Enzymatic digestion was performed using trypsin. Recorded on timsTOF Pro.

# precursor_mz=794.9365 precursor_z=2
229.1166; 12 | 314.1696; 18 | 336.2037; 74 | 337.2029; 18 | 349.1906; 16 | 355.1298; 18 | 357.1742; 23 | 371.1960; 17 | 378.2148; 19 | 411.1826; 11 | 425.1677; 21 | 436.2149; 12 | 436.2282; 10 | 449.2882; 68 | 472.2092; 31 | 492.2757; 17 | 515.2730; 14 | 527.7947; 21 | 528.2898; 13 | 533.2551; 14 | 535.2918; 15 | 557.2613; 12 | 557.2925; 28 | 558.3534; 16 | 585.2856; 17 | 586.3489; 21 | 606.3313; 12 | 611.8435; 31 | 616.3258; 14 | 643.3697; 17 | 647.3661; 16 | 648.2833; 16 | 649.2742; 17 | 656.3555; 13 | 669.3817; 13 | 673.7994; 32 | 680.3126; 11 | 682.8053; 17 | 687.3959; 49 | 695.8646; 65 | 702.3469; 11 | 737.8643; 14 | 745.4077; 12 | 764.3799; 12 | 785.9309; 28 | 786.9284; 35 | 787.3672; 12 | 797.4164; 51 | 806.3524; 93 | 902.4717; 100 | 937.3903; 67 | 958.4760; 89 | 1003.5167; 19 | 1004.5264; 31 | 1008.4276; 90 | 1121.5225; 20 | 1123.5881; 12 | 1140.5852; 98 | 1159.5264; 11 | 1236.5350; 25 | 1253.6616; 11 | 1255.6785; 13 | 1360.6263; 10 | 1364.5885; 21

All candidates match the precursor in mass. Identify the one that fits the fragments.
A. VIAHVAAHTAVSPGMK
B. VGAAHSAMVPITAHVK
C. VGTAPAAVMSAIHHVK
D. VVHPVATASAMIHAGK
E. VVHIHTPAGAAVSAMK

E, i.e. VVHIHTPAGAAVSAMK.

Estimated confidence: 99%
Ions assigned:
349.19 y3
436.23 y4
535.29 y5
606.33 y6
902.47 y10
1003.52 y11
1140.59 y12
1253.66 y13
695.86 y14^2
745.41 y15^2
336.20 b3
449.29 b4
586.35 b5
687.40 b6
492.28 b10^2
527.79 b11^2
656.36 b14^2
669.38 b6-H2O
611.84 b13-H2O^2
647.37 b14-H2O^2
558.35 a5
785.93 prec-H2O^2